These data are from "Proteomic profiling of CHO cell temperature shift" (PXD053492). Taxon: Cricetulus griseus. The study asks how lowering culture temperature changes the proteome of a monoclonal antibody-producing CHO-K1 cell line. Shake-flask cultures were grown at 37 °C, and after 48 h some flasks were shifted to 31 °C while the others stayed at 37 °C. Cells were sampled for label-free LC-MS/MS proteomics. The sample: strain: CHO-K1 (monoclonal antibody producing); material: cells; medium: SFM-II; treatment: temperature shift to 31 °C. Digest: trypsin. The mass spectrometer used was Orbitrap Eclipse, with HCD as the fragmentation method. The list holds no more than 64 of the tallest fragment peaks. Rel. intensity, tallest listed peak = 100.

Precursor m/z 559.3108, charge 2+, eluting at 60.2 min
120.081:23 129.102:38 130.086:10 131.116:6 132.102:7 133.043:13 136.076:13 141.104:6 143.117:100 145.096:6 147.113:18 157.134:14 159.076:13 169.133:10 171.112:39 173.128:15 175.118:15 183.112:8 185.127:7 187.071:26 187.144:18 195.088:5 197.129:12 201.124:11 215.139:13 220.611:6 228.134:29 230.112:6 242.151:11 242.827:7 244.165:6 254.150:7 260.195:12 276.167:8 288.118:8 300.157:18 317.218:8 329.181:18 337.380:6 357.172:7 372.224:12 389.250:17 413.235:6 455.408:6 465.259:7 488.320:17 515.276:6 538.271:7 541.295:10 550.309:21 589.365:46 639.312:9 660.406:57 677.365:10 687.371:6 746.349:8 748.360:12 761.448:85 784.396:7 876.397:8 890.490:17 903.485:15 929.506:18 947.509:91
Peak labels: y1 at 175.118 | y2 at 276.167 | y3 at 389.250 | y4 at 488.320 | y5 at 589.365 | y6 at 660.406 | y7 at 761.448 | y8 at 890.490 | y9 at 947.509 | b2 at 171.112 | b3 at 228.134 | b4 at 357.172 | y3-NH3 at 372.224 | y9-H2O at 929.506 | y9-H2O++ at 465.259 | a2 at 143.117 | a4 at 329.181 | p-H2O++ at 550.309 | internal-GE-CO at 159.076 | internal-TV-CO at 173.128 | internal-TV-H2O at 183.112 | internal-GE at 187.071 | internal-LT-CO at 187.144 | internal-LT-H2O at 197.129 | internal-TV at 201.124 | internal-LT at 215.139 | internal-GET at 288.118 | internal-LGE at 300.157
Sequence: GLGETATVLTR [99%]
Modified residues: none
Elemental formula: C47H84N14O17
Monoisotopic mass: 1116.6139 Da
Error: -6.1 ppm
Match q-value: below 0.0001
Residues whose order the peaks leave open: G1-L2